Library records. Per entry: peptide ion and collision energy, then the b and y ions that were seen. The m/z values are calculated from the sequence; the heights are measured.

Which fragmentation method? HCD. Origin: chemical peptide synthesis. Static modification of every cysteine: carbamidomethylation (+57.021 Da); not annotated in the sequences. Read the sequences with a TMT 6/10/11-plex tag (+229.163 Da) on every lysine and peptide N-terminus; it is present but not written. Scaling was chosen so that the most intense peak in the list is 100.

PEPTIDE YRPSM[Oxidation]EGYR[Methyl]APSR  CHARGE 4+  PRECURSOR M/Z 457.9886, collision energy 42
175.119	100	y1
180.106	14	y3++
215.624	3	y4++
255.145	2	y6+++
262.151	18	y2
275.171	34	b2++
300.682	4	y5++
317.167	4	y8+++
323.697	10	b3++
359.204	94	y3
367.213	10	b4++
382.214	8	y6++
393.234	46	b1
410.725	72	y7++
430.241	93	y4
440.731	4	b5++
467.238	11	b9+++
475.246	39	y8++
505.252	5	b6++
533.763	5	b7++
552.279	9	b12+++

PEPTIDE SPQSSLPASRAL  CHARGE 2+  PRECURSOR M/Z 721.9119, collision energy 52
132.102	9	y1
203.139	10	y2
317.202	100	b1
359.240	10	y3
414.255	2	b2
446.272	9	y4
517.309	3	y5
542.314	27	b3
614.362	29	y6
629.346	27	b4
716.378	28	b5
727.446	5	y7
814.478	3	y8
829.462	6	b6
901.510	4	y9
1029.569	1	y10
1126.621	2	y11

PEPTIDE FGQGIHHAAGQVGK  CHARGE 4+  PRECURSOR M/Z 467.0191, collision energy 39
188.642	1	y1++
217.152	2	y2++
336.186	1	b7+++
376.276	23	y1
377.239	2	b1
402.551	1	b10+++
433.297	100	y2
435.245	16	b6++
503.775	31	b7++
532.366	17	y3
539.293	27	b8++
562.319	4	b3
574.812	12	b9++
603.323	10	b10++
619.340	15	b4
652.375	3	y11++
667.352	6	b11++
732.424	19	b5
869.483	25	b6

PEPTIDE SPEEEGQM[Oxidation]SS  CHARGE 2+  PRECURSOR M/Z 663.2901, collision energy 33
106.050	3	y1
193.082	16	y2
317.202	33	b1
340.117	34	y3
468.176	2	y4
525.197	3	y5
543.298	53	b3
672.340	92	b4
801.383	98	b5
858.404	51	b6
986.463	100	b7
1133.498	9	b8

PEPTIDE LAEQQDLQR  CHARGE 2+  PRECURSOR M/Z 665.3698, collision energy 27
175.119	29	y1
303.178	5	y2
343.254	31	b1
414.291	13	b2
416.262	97	y3
531.289	3	y4
543.334	26	b3
659.347	4	y5
671.393	10	b4
787.406	19	y6
799.451	8	b5
914.478	100	b6
916.448	11	y7
987.485	39	y8
1027.562	20	b7
1155.621	20	b8

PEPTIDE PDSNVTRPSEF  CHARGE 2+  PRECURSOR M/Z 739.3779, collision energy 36
166.086	4	y1
382.161	4	y3
442.250	100	b2
479.214	40	y4
500.275	56	b7++
529.282	8	b3
592.317	4	b9++
635.315	8	y5
643.325	56	b4
656.838	32	b10++
736.362	8	y6
742.393	36	b5
835.431	4	y7
843.441	20	b6
949.474	4	y8
1036.506	56	y9
1151.533	8	y10

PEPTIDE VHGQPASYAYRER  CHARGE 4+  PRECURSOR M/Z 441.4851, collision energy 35
175.119	31	y1
233.652	56	b2++
262.163	11	b3++
304.162	5	y2
326.192	23	b4++
329.239	58	b1
339.170	1	y8+++
347.685	3	y5++
371.521	8	y9+++
429.217	5	y6++
466.298	24	b2
472.733	28	y7++
508.251	48	y8++
523.319	35	b3
535.285	1	b8++
556.778	100	y9++
649.318	5	y11++
651.378	11	b4
694.363	5	y5
857.426	3	y6
944.458	6	y7
1015.496	5	y8

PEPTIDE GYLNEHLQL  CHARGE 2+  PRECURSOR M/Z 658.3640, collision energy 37
132.102	2	y1
260.160	5	y2
287.192	2	b1
373.245	2	y3
450.255	14	b2
472.245	81	b6++
510.303	2	y4
528.787	12	b7++
563.339	13	b3
592.817	7	b8++
677.382	33	b4
806.425	100	b5
943.484	14	b6
1056.568	2	b7

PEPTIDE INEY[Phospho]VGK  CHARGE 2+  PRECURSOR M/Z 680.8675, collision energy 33
343.254	100	b1
376.276	52	y1
433.297	48	y2
457.297	40	b2
509.744	4	y6++
532.366	29	y3
586.340	36	b3
775.395	30	y4
829.369	17	b4
904.438	14	y5
928.438	19	b5
985.459	16	b6
1018.481	70	y6

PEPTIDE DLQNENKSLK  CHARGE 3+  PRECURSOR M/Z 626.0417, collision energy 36
345.197	75	b1
376.276	100	y1
458.281	25	b2
467.328	18	y4++
489.360	21	y2
524.350	44	y5++
576.392	41	y3
586.340	40	b3
588.871	19	y6++
645.893	26	y7++
650.867	22	b7++
694.383	32	b8++
700.383	24	b4
709.922	30	y8++
750.925	22	b9++
766.464	66	y9++
829.425	45	b5

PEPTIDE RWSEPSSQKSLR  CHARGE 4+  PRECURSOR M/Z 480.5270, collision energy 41
175.119	68	y1
193.639	16	b1++
286.679	3	b2++
288.203	4	y2
330.195	12	b3++
366.750	4	y4++
375.235	10	y3
386.271	9	b1
394.716	53	b4++
443.243	15	b5++
474.295	19	y6++
486.759	16	b6++
515.624	15	b9+++
517.811	45	y7++
530.275	16	b7++
544.635	15	b10+++
566.338	100	y8++
582.330	11	b11+++
594.304	13	b8++
659.383	5	b3
674.375	11	y10++
767.415	5	y11++
788.425	14	b4

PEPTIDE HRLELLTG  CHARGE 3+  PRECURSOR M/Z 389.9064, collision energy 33
177.087	17	y2
262.169	3	b2++
318.711	2	b3++
383.232	100	b4++
439.774	70	b5++
496.316	38	b6++
532.298	1	y5
546.840	3	b7++
765.457	6	b4
878.541	9	b5

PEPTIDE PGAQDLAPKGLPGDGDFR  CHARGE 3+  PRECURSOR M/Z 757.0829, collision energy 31
175.119	5	y1
322.187	100	y2
384.244	2	b2
455.282	3	b3
494.236	22	y4
583.340	2	b4
668.903	7	b9++
694.380	23	y11++
697.414	5	b10++
698.367	27	b5
729.899	5	y12++
753.956	23	b11++
763.337	9	y7
786.441	26	y13++
811.451	6	b6
843.954	2	y14++
876.421	1	y8
882.488	16	b7
888.506	33	b14++
907.984	2	y15++
933.442	4	y9
972.013	2	y17++
974.531	92	b16++
1048.065	5	b17++
1387.753	3	y11

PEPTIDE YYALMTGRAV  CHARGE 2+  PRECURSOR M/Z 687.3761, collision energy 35
118.086	10	y1
189.123	24	y2
345.224	5	y3
393.234	81	b1
402.246	10	y4
503.294	14	y5
556.297	48	b2
593.318	67	b8++
627.334	67	b3
628.837	5	b9++
634.334	19	y6
740.418	100	b4
747.418	24	y7
818.455	33	y8
871.459	48	b5
972.506	14	b6
981.519	52	y9
1029.528	10	b7